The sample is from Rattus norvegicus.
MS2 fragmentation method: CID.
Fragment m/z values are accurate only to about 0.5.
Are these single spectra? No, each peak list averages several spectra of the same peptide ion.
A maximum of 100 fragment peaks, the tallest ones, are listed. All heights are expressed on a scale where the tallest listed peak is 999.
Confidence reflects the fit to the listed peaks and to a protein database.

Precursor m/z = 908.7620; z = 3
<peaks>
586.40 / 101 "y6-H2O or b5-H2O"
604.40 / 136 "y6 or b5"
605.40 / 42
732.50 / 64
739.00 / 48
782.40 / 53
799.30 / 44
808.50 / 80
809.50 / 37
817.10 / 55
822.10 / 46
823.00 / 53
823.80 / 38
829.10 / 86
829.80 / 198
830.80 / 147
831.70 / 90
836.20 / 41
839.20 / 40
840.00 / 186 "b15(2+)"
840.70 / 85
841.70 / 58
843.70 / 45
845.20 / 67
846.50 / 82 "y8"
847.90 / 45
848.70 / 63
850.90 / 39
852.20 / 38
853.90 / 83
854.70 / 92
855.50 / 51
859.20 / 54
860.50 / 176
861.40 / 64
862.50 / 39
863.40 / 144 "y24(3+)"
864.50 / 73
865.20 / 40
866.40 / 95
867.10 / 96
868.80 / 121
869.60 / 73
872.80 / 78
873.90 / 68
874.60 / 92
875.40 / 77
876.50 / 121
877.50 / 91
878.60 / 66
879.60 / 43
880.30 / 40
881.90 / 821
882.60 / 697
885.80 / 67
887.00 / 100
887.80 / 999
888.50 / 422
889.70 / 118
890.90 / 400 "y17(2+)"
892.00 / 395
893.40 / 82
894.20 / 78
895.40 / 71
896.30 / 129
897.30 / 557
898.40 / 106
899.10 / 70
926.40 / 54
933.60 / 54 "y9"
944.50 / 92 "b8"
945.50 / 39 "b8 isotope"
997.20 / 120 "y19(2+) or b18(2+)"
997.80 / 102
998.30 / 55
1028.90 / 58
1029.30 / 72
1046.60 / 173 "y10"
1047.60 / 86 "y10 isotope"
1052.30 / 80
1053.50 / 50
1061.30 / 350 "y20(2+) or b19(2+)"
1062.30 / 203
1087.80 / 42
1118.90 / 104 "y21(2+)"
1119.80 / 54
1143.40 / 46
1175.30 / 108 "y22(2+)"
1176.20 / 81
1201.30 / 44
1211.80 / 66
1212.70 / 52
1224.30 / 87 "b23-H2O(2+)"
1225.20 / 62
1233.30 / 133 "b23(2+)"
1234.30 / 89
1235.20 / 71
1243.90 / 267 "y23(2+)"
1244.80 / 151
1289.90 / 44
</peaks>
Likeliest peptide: HTHIDKPDC[+57.0215]SGPAM[+15.9949]DISNKASGEIK 0.99
Calculated monoisotopic mass: 2723.2643 Da; Share of listed intensity explained: 22%